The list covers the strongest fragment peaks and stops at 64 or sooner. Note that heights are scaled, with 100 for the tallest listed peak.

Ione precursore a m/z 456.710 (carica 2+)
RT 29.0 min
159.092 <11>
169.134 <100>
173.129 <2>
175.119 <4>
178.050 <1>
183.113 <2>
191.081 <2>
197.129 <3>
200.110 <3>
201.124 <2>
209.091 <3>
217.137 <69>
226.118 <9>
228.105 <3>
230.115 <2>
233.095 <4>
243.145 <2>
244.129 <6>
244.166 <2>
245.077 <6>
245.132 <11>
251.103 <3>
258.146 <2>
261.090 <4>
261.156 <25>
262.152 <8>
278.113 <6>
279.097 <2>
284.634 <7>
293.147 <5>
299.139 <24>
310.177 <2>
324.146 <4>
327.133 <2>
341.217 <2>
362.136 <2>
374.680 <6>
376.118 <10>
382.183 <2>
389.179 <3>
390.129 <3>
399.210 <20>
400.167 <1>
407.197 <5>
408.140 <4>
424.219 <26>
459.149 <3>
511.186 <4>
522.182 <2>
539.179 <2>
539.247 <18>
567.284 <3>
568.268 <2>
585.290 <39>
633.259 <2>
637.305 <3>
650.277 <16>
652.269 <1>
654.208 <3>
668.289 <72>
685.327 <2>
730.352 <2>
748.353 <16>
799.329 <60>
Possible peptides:
#1 LMEDYNK 0.99
Theoretical neutral mass: 911.4059 Da
Intensity explained: 54%
Bond coverage: 5 of 6
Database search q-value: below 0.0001
Organism: Aquifex aeolicus
Order taken from the database: N6-K7
Labelled peaks:
a2	217.137
internal-ME-CO	233.095
y2-H2O	243.145
y2-NH3	244.129
internal-ED	245.077
b2	245.132
internal-DY-CO	251.103
internal-ME	261.090
y2	261.156
internal-YN	278.113
internal-DY	279.097
internal-MED	376.118
internal-EDY-H2O	390.129
y6++	400.167
y3-NH3	407.197
internal-EDY	408.140
y3	424.219
internal-EDYN	522.182
internal-MEDY	539.179
y4	539.247
y5-H2O	650.277
b5	652.269
y5	668.289
y6	799.329

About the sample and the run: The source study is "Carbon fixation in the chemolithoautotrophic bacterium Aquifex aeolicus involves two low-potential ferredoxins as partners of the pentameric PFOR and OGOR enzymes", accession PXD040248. The sample material stems from Aquifex aeolicus. Sample conditions: strain: VF5; material: cells; medium: SME mineral medium with thiosulfate under H2/CO2; time: late exponential phase; extract: total protein extract (5% SDS), S-Trap digestion. The peptides result from digestion with trypsin. How were the spectra acquired? On Q Exactive, using HCD.